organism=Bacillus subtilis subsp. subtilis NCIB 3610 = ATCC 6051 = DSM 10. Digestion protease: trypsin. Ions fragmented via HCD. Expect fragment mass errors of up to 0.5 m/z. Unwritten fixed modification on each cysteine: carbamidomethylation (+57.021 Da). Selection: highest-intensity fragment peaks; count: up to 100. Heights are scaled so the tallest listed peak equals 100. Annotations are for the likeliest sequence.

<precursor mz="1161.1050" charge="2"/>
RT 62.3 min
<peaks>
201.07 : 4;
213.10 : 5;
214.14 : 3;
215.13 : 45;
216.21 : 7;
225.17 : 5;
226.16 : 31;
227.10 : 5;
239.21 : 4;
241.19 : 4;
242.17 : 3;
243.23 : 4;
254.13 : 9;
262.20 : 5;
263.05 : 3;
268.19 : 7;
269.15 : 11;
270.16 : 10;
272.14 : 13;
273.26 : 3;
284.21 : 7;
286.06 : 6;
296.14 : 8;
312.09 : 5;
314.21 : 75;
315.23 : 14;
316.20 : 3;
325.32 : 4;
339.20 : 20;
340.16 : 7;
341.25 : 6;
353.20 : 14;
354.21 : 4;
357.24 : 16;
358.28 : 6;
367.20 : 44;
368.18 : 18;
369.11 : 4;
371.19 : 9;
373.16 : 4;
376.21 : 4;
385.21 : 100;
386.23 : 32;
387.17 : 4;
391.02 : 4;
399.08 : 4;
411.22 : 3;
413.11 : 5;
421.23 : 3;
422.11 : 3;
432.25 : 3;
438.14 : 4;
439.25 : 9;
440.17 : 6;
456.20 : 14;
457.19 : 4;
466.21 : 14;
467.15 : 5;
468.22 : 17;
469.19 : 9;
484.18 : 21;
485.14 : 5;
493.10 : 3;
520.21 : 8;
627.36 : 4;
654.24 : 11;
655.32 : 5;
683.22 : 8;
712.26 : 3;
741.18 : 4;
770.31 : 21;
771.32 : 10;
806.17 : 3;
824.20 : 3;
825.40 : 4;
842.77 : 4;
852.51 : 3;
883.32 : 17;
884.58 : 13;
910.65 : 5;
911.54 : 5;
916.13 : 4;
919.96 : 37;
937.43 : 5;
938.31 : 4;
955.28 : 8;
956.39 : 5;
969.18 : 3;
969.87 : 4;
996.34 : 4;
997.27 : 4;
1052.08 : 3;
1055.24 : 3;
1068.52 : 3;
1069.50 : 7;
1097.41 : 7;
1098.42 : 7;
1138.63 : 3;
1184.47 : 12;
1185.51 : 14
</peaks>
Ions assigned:
  262.20 y2
  520.21 y4
  683.22 y5
  770.31 y6
  883.32 y7
  1097.41 y9
  1184.47 y10
  215.13 b2
  314.21 b3
  385.21 b4
  484.18 b5
  373.16 y3-H2O
  296.14 b3-H2O
  367.20 b4-H2O
  466.21 b5-H2O
  357.24 a4
  456.20 a5
  386.23 b4 isotope
  467.15 b5-H2O isotope
  485.14 b5 isotope
  771.32 y6 isotope
Putative peptide: TLVAVPQLEWSTIISYEEDK
ID confidence: very strong, 99%
Also possible: none close
Modifications: none
Error: +5.0 ppm
Intensity explained: 47%
Cleavages seen: 11 of 19
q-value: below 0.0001
Species: Bacillus subtilis
Neutral mass: 2320.195 Da
Stretches of unproven order: T1-L2, P6-W10, T12-I13, D19-K20